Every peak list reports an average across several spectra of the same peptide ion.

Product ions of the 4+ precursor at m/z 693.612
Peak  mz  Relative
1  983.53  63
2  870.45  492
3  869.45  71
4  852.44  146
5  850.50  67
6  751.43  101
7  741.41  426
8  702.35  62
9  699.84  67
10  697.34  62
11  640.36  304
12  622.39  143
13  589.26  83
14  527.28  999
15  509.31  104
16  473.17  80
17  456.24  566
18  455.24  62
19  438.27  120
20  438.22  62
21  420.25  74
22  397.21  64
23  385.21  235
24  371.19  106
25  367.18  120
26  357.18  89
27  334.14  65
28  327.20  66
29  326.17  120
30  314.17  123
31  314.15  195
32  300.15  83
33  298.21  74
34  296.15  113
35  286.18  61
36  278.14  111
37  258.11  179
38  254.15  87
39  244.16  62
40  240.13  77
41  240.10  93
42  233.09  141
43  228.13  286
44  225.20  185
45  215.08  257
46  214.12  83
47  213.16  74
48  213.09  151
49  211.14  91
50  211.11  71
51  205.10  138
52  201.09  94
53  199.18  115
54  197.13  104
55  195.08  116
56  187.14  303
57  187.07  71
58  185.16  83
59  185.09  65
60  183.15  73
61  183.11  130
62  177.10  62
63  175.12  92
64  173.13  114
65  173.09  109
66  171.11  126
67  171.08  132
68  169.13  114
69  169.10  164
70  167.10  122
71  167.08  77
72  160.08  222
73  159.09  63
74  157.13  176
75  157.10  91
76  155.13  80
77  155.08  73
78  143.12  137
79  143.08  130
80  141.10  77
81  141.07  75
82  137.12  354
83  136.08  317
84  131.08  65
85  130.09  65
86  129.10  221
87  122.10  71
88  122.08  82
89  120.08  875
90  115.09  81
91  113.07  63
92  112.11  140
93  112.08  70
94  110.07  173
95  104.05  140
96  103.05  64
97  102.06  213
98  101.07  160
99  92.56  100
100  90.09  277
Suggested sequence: MTVQELSK(+8)EGFSALASTIETLAAAER(+10)
Match confidence: fairly confident
Elemental formula: C106[13C]12H197N25[15N]6O42S
Calculated mass: 2770.4178 Da
Share of listed intensity explained: 42%
Source protein: Histidinol dehydrogenase (hisD, P06988)
Fragment ions: 527.28 is y5+ | 120.08 is F immonium | 456.24 is y4+ | 870.45 is y8+ | 741.41 is y7+ | 640.36 is y6+ | 215.08 is b2-H2O+ | 385.21 is y3+ | 102.06 is E immonium | 314.15 is b3-H2O+ | 101.07 is Q immonium | 852.44 is y8-H2O+ | 233.09 is b2+ | 104.05 is M immonium | 205.10 is a2+ | 314.17 is y2+ | 371.19 is internal QEL | 357.18 is internal VQE | 589.26 is b5+ | 214.12 is internal AAA | 699.84 is b13-H2O++ | 327.20 is internal LAAA | 334.14 is internal EGF | 983.53 is y9+ | 702.35 is b6+ | 286.18 is internal TLA

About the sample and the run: In terms of species, the sample is from Escherichia coli. MS2 fragmentation method: HCD.